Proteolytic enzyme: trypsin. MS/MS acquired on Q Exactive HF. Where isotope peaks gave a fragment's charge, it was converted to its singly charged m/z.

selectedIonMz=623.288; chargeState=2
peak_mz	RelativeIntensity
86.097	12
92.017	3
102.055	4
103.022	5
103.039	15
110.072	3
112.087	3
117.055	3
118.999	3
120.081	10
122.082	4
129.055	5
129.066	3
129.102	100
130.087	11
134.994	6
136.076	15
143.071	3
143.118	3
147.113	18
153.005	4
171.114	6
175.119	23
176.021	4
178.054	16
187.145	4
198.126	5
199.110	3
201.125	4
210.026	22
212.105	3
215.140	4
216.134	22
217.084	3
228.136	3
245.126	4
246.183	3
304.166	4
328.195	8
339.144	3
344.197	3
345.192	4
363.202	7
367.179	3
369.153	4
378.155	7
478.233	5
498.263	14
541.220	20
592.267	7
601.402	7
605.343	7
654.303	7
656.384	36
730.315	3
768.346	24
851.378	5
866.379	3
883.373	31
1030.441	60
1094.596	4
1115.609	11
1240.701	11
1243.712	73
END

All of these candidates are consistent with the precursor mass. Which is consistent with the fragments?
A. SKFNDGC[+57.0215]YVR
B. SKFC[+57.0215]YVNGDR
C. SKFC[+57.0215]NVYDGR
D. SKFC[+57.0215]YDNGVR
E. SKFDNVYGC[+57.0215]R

Answer: E

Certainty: 99%
Peaks accounted for: y8 at 1030.441, y7 at 883.373, y6 at 768.346, y1 at 175.119, b2 at 216.134, Y immonium at 136.076, F immonium at 120.081, y5 at 654.303, b3 at 363.202, b5 at 592.267, b2-H2O at 198.126, b4 at 478.233, b3-H2O at 345.192, b2-NH3 at 199.110, R-NH3 immonium at 112.087